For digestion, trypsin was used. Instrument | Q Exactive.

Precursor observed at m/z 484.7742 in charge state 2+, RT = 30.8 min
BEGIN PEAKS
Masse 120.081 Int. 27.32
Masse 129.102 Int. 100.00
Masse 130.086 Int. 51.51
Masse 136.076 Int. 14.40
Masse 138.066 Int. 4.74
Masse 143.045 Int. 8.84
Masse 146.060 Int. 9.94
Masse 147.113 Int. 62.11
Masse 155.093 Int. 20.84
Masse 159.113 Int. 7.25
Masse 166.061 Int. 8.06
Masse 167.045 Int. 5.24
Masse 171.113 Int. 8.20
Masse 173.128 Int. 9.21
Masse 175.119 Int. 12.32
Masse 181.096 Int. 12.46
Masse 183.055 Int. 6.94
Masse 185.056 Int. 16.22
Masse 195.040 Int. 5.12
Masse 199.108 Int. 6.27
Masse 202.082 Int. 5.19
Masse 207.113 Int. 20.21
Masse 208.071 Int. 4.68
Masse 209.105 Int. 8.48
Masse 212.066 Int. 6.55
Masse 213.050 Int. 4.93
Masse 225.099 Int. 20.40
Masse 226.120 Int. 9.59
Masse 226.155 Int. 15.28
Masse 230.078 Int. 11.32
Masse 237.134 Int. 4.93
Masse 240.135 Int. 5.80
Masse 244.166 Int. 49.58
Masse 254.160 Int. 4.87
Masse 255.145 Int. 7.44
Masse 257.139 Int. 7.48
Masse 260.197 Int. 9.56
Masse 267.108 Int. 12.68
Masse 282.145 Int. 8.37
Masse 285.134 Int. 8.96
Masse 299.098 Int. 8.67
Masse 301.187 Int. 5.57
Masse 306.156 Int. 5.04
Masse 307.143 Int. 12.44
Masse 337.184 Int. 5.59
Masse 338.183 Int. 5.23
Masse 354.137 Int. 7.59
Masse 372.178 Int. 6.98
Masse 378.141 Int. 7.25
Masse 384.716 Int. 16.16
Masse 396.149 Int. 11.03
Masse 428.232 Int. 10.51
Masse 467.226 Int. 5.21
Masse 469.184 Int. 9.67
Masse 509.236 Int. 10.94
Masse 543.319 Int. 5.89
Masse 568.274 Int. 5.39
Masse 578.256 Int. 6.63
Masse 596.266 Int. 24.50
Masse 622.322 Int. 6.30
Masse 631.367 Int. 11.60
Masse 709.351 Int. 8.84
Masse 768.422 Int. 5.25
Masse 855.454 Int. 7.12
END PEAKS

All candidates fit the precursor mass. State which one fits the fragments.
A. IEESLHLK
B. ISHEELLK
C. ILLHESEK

Option: B; peptide: ISHEELLK.

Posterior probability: 0.99
Assignments:
- y1-H2O, 129.102
- y1-NH3, 130.086
- y1, 147.113
- a2, 173.128
- y2, 260.197
- b3, 338.183
- int. EEL, 372.178
- int. HEE-H2O, 378.141
- y6++, 384.716
- int. HEE, 396.149
- y7++, 428.232
- b4, 467.226
- int. HEEL, 509.236
- a5, 568.274
- b5-H2O, 578.256
- b5, 596.266
- y5, 631.367
- b6, 709.351
- y6, 768.422
- y7, 855.454